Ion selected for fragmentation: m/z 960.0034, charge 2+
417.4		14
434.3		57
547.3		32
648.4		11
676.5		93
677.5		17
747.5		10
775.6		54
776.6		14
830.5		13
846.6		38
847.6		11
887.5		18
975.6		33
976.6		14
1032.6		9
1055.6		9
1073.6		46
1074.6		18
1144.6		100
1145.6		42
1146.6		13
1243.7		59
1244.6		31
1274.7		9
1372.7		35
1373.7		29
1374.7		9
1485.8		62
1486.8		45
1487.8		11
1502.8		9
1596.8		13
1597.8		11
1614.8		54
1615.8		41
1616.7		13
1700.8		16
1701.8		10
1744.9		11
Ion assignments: 417.4 -> y3 | 830.5 -> y7 | 887.5 -> y8 | 1073.6 -> y10 | 1144.6 -> y11 | 1243.7 -> y12 | 1372.7 -> y13 | 1485.8 -> y14 | 434.3 -> b1 | 547.3 -> b2 | 676.5 -> b3 | 775.6 -> b4 | 846.6 -> b5 | 975.6 -> b6 | 1032.6 -> b7 | 1274.7 -> b10 | 1502.8 -> b12 | 1744.9 -> b14 | 1055.6 -> y10-H2O | 648.4 -> a3 | 747.5 -> a4 | 677.5 -> b3 isotope | 776.6 -> b4 isotope | 847.6 -> b5 isotope | 976.6 -> b6 isotope | 1074.6 -> y10 isotope | 1145.6 -> y11 isotope | 1244.6 -> y12 isotope | 1486.8 -> y14 isotope
Suggested sequence: [iTRAQ8plex]-ELEVAEGGGQVELER
Probability correct: 0.99
Molecular formula: C74[13C]7H135N22[15N]O30; Theoretical neutral mass: 1917.9950 Da; Error: -1.5 ppm; Share of listed intensity explained: 81%; Cleavages seen: 11 of 14; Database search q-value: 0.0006; Observed mass: 1917.992 Da; Order not shown by the fragments: G9-Q10, V11-E12, L13-E14

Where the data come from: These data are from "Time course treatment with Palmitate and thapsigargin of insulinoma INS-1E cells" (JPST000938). Taxonomy: Rattus rattus. Recorded for this sample: material: INS-1E insulinoma cells; strain: INS-1E. Peptides were produced with trypsin as the protease. Recorded with CID fragmentation (instrument: LTQ Orbitrap Velos). Fragments were measured at unit resolution, so match them within 0.5 m/z.